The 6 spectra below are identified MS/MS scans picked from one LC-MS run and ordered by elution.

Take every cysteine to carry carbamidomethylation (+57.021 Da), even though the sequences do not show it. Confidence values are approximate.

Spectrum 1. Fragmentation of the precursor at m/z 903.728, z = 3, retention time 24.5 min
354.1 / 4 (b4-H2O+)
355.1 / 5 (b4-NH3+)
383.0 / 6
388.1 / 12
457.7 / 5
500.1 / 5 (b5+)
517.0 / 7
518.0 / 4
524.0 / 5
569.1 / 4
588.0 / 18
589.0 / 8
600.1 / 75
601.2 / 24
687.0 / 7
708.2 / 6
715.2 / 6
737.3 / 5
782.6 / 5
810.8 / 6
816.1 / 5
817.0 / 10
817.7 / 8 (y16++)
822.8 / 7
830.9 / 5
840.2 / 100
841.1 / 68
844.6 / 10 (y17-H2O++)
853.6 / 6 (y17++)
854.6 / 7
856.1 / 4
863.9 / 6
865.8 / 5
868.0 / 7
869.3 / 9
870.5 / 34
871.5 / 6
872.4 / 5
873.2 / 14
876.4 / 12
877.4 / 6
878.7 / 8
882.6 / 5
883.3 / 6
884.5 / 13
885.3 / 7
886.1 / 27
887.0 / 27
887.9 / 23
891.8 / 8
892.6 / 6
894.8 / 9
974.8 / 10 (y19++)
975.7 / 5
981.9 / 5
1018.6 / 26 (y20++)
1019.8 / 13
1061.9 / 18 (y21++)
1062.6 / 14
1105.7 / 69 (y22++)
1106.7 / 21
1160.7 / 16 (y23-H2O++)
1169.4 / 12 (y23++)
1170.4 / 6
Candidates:
- GGEQQSSSQDAAM[+15.9949]AESSGAANPEAEKR (fairly high, 90%)
Calculated monoisotopic mass: 2708.1580 Da

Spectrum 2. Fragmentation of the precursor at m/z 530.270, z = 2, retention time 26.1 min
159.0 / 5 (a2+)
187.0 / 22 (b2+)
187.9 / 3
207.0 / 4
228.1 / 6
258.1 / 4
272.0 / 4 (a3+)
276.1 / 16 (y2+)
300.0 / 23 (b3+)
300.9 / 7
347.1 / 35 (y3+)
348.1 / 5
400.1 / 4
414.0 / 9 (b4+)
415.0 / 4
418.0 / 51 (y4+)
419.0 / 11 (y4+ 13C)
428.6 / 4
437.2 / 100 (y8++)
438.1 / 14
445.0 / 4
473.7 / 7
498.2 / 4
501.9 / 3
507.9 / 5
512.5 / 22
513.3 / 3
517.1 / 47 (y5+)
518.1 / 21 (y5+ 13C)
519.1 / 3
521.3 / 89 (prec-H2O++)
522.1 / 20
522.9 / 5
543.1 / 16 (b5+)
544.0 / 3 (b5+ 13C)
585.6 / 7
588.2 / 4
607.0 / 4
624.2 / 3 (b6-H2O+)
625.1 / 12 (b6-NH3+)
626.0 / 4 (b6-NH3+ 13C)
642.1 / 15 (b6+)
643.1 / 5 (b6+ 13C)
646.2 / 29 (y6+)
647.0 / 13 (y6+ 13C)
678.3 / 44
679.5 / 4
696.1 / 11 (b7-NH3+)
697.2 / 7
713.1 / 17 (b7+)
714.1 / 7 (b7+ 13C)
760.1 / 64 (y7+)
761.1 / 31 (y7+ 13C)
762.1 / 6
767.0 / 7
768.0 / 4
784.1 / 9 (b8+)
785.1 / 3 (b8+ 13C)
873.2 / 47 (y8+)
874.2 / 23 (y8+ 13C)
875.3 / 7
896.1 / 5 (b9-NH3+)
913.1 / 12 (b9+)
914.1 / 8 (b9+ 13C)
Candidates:
- GELNEVAAEK (high, 99%)
Calculated monoisotopic mass: 1058.5244 Da

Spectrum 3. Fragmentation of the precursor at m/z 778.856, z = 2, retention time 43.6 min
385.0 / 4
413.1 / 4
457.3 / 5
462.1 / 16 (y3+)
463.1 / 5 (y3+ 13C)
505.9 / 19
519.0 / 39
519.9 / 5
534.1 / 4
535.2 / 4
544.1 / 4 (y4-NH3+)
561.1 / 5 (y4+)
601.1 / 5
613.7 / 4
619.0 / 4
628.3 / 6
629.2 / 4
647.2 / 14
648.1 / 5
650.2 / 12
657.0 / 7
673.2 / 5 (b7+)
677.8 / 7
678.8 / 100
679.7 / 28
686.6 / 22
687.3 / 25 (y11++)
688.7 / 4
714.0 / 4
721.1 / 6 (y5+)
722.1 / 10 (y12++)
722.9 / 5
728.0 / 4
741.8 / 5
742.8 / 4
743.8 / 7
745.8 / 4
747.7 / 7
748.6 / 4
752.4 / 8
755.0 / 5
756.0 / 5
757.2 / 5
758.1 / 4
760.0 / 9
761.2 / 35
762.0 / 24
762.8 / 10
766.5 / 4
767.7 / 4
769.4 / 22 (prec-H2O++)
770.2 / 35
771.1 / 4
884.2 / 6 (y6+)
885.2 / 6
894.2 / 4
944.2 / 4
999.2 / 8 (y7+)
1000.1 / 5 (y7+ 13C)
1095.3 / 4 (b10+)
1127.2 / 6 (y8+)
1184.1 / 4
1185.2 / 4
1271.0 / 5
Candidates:
- IATSGQDYCVWEK (high, 99%)
Calculated monoisotopic mass: 1555.6977 Da

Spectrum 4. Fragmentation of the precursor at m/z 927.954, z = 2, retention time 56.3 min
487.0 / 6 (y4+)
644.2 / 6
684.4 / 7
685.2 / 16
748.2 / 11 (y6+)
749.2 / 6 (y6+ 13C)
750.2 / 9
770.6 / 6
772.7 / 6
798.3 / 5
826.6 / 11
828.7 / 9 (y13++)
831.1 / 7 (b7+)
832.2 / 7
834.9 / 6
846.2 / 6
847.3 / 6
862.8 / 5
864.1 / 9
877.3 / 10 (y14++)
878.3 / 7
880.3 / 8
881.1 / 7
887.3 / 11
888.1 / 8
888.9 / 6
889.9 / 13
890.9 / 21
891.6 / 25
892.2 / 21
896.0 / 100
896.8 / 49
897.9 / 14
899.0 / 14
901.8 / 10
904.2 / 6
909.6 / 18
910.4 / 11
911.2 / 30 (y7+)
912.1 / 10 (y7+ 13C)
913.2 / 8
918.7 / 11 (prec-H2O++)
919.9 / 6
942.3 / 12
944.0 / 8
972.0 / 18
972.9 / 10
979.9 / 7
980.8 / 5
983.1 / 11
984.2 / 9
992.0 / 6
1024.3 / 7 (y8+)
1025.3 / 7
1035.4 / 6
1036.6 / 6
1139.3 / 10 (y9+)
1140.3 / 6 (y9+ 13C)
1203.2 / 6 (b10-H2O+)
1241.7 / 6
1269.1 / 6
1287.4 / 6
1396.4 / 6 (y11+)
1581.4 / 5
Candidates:
- TPLM[+15.9949]QEDIYNM[+15.9949]LVQK (fairly high, 90%)
Calculated monoisotopic mass: 1853.8903 Da

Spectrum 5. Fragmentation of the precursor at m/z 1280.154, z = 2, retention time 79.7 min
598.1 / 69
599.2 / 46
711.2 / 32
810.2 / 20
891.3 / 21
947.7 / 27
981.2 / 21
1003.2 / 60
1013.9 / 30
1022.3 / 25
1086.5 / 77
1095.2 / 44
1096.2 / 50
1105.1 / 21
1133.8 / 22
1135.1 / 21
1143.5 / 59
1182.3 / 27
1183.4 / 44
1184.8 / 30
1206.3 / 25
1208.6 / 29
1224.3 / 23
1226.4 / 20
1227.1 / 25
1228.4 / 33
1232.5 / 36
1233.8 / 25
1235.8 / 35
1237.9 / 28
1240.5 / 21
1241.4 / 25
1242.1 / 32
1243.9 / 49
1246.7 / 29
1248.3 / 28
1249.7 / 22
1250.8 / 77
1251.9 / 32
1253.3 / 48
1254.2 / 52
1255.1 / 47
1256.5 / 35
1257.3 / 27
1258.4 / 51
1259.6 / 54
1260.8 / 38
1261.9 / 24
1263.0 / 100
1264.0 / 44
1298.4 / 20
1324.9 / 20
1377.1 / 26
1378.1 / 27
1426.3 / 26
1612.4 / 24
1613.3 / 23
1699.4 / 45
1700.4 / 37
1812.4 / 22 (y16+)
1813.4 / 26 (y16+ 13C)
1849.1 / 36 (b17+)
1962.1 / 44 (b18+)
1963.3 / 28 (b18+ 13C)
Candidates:
- WSACSGVLSWQDSPSTVLPIIQK (fairly high, 90%)
Calculated monoisotopic mass: 2558.2839 Da

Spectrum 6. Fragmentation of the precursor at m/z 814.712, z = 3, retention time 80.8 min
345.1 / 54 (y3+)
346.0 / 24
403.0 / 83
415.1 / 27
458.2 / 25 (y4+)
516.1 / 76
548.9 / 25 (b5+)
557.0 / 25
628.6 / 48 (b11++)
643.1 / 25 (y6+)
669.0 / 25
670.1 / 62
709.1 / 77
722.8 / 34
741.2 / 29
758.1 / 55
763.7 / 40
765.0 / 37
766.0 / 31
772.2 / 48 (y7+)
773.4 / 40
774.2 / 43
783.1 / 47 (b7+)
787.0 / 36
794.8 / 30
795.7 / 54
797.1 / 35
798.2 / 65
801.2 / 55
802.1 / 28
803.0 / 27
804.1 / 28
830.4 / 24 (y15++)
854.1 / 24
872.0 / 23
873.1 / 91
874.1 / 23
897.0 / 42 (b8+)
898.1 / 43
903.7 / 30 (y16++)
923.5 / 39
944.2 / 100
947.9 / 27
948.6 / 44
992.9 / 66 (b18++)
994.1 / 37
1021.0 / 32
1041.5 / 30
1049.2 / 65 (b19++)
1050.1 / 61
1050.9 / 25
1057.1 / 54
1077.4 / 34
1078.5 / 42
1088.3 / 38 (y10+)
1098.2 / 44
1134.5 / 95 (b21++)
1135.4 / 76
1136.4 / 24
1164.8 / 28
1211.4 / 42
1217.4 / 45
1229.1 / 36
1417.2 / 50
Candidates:
- ANEYASM[+15.9949]NPNFVGCVENALGIR (high, 99%)
Calculated monoisotopic mass: 2441.1104 Da

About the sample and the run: For digestion, trypsin was used. How were the ions fragmented? By CID. Expect fragment mass errors of up to 0.5 m/z.